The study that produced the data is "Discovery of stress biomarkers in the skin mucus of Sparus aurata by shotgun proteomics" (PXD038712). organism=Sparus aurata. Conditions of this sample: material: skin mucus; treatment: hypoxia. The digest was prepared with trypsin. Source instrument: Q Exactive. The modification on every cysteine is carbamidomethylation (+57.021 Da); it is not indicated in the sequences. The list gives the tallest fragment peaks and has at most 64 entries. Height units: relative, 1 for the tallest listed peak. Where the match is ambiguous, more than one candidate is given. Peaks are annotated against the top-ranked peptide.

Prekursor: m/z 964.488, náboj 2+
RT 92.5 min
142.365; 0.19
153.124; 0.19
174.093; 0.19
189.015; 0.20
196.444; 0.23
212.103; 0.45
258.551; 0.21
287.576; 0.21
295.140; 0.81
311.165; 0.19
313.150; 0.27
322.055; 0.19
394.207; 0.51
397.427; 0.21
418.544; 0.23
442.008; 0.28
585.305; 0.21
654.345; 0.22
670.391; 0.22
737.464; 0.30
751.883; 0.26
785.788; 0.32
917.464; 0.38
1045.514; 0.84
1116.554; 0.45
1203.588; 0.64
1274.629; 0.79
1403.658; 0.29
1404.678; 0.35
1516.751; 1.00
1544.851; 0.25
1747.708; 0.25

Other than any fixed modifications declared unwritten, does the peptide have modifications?
None to report.

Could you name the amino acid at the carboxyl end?
The residue is arginine (R).

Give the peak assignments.
917.464 y8
1045.514 y10
1116.554 y11
1203.588 y12
1274.629 y13
1403.658 y14
1516.751 y15
212.103 b2
313.150 b3
654.345 b6
295.140 b3-H2O
394.207 b4-H2O

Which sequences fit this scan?
NPTVLEASAGAVQNLCAGR (confidence 0.99)

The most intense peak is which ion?
At m/z 1516.751 the ion is y15, which denotes the last 15 residues (LEASAGAVQNLCAGR), charge 1+.

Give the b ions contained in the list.
b2, b3 and b6.

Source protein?
Catenin delta 1 (CTNND1, A0A671YTA6), residues 618 to 636.

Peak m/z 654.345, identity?
The identity of the m/z 654.345 peak is b6: the first 6 residues (NPTVLE), charge 1+.